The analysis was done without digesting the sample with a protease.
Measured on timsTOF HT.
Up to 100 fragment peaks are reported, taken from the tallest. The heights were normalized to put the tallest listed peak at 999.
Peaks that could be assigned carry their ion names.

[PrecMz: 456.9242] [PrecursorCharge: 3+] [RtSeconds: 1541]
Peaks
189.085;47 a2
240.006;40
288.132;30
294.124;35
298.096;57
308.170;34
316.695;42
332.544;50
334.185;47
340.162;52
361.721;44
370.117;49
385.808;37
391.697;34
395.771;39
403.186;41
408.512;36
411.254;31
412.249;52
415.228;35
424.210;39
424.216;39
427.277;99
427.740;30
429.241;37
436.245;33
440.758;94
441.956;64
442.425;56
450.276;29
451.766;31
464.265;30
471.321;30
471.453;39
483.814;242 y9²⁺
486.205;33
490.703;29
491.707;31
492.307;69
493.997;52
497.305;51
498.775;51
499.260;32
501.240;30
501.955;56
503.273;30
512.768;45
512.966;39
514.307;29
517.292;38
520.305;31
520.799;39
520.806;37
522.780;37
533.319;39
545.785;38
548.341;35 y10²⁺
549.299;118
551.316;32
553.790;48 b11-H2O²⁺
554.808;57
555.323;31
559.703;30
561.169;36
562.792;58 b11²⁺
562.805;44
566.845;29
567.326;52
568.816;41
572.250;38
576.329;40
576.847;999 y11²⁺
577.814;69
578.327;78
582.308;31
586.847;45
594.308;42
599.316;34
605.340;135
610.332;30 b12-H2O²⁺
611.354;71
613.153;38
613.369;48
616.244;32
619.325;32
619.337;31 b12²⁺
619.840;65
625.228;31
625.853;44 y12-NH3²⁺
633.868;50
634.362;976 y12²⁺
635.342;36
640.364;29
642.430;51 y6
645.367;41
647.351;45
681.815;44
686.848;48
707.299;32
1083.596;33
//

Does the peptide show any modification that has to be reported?
No modifications to list.

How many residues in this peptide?
13 residues.

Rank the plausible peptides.
TDGEPRARLGALL (very strong, 99%)

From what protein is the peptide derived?
Cholecystokinin (Cck, P09240), residues 50 to 62.